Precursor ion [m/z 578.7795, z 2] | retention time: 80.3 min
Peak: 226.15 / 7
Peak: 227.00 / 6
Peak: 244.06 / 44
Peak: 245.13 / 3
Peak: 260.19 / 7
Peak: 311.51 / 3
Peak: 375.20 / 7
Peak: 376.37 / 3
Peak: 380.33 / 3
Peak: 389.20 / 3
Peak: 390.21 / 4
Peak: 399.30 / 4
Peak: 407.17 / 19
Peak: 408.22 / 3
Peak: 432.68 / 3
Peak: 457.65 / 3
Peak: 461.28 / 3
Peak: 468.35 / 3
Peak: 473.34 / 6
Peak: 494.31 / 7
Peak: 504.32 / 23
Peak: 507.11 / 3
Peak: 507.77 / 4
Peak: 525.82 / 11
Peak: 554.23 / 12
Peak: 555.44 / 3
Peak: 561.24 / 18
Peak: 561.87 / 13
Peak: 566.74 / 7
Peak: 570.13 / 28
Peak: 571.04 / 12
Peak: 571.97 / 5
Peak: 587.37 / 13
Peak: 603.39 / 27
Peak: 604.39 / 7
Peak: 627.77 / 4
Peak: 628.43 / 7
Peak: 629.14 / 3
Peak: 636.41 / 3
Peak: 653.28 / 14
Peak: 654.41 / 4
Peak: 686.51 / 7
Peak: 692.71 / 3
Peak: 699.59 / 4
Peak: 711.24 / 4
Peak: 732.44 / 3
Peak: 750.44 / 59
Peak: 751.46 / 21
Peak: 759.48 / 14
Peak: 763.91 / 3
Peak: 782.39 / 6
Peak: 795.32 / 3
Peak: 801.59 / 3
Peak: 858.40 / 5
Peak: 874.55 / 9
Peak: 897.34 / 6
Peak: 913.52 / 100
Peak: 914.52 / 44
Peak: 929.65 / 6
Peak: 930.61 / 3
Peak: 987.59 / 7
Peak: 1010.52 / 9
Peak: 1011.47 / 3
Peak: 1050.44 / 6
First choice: DQYFVEDIK
Posterior probability: 0.99
PTMs: none; Monoisotopic mass: 1155.5448 Da; Matched intensity: 67%; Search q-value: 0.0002; Source protein: Uncharacterized protein YdjI (ydjI, O34789); Protein positions: 147-155; Neutral mass: 1155.544 Da
Peak identities: 226.15 b2-18 | 244.06 b2 | 260.19 y2 | 375.20 y3 | 389.20 b3-18 | 390.21 b3-17 | 407.17 b3 | 408.22 b3 M+1 | 504.32 y4 | 554.23 b4 | 570.13 p-18^2 | 603.39 y5 | 604.39 y5 M+1 | 653.28 b5 | 654.41 b5 M+1 | 732.44 y6-18 | 750.44 y6 | 751.46 y6 M+1 | 782.39 b6 | 897.34 b7 | 913.52 y7 | 914.52 y7 M+1 | 1010.52 b8 | 1011.47 b8 M+1

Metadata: Origin (species): Bacillus subtilis subsp. subtilis str. 168. The sample: strain: 168 trp+; material: cells; extract: trypsin digest; method: LTQ Orbitrap Elite, CID. The peptides come from proteins digested with trypsin. These are CID spectra. Fragment m/z values are accurate only to about 0.5.